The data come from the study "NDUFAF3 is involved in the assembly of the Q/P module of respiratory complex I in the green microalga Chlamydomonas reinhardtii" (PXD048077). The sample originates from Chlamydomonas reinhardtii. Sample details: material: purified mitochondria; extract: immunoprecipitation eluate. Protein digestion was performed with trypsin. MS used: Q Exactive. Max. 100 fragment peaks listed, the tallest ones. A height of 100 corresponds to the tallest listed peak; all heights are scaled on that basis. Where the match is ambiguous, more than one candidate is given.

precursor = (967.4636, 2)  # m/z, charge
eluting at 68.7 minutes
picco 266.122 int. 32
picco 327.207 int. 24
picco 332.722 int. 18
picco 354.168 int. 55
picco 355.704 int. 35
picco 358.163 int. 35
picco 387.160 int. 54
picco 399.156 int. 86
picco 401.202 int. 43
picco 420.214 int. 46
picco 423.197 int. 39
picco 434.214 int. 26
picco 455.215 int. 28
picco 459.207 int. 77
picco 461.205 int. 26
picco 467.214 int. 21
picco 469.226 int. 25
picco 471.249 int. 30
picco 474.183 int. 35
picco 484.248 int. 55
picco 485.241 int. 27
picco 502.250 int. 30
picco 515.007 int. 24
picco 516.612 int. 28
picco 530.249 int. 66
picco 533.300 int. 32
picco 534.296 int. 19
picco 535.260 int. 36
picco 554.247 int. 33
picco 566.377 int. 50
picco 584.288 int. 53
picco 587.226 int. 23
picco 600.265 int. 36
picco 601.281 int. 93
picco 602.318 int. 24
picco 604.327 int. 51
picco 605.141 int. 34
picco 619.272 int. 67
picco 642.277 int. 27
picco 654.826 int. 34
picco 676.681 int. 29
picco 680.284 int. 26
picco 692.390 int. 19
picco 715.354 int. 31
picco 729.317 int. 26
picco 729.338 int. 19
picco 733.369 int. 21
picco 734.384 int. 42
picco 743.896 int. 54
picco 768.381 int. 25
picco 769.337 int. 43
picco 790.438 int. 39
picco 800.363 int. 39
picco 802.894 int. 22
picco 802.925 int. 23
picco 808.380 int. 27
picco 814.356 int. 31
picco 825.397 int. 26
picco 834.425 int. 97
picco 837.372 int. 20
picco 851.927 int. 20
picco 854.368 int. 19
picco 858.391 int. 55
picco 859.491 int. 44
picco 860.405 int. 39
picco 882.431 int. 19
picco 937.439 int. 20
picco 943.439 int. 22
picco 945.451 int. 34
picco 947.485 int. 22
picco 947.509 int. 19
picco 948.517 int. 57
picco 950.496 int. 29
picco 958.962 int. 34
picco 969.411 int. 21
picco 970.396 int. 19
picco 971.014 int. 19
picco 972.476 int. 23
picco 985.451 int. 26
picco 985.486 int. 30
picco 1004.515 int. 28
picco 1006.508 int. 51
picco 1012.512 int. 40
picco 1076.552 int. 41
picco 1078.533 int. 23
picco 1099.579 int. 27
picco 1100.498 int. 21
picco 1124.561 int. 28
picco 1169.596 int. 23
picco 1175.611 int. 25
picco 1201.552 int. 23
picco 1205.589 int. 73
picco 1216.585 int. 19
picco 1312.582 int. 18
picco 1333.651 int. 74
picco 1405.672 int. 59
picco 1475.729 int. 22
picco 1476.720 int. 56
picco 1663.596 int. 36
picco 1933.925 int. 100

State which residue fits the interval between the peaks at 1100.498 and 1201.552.
The spacing comes out at 101.054. That corresponds to threonine (T), residue mass 101.048.

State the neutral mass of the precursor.
M = (m/z − 1.00728) × 2 = 1932.913 Da.

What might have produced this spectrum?
SELEAAQEELTEALESGK
ID confidence: confident

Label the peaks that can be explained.
401.202 internal ALES; 420.214 y4; 459.207 b4; 502.250 a5; 530.249 b5; 533.300 y5; 601.281 b6; 604.327 y6; 715.354 y7-18; 729.338 b7; 733.369 y7; 802.894 y15(2+); 834.425 y8; 858.391 b8; 947.509 y9; 958.962 precursor-17(2+); 969.411 b9-18; 970.396 b9-17; 1076.552 y10; 1100.498 b10; 1201.552 b11; 1205.589 y11; 1312.582 b12-18; 1333.651 y12; 1475.729 y14; 1933.925 precursor

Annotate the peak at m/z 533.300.
That's y5 at m/z 533.300, in other words the last 5 residues (LESGK), charge 1+.